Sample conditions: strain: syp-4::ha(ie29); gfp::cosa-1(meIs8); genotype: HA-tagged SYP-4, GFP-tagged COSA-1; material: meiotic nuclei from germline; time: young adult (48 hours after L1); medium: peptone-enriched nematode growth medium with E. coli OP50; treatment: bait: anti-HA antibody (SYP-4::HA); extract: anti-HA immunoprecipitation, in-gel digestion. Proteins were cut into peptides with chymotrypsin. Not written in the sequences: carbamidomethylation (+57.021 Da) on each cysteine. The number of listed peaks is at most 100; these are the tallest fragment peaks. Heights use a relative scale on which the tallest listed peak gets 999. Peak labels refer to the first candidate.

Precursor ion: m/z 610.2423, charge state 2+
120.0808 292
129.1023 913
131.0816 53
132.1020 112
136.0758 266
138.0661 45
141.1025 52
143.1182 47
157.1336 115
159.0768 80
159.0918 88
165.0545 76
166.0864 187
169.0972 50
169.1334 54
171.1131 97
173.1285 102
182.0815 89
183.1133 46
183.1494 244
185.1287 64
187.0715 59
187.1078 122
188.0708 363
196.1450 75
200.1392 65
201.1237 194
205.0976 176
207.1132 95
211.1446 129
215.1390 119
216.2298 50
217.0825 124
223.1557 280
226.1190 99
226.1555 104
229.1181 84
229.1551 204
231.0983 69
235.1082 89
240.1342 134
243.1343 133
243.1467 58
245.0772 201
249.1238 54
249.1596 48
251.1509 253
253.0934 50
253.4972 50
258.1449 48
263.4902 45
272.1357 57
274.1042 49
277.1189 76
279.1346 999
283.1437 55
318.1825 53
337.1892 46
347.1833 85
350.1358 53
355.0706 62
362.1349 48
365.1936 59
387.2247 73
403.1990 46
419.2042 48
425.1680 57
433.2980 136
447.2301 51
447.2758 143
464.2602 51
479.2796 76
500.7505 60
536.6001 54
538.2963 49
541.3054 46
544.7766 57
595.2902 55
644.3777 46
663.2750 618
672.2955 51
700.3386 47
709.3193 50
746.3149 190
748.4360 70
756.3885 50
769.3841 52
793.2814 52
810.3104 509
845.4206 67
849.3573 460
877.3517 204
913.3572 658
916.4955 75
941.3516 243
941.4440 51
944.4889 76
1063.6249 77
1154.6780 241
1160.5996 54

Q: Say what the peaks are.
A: 182.0815 [y1 +Y]; 279.1346 [y2 +P]; 272.1357 [b2 +RD]; 419.2042 [b3 +F]; 663.2750 [b5 +ED]; 810.3104 [b6 +M(ox)]; 941.3516 [b7 +M]; 746.3149 [b6-CH4SO]; 793.2814 [b6-NH3]; 877.3517 [b7-CH4SO]; 913.3572 [a7]; 120.0808 [imm. F]; 136.0758 [imm. Y]

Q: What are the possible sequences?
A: RDFEDM(ox)MPY
Conf.: 0.99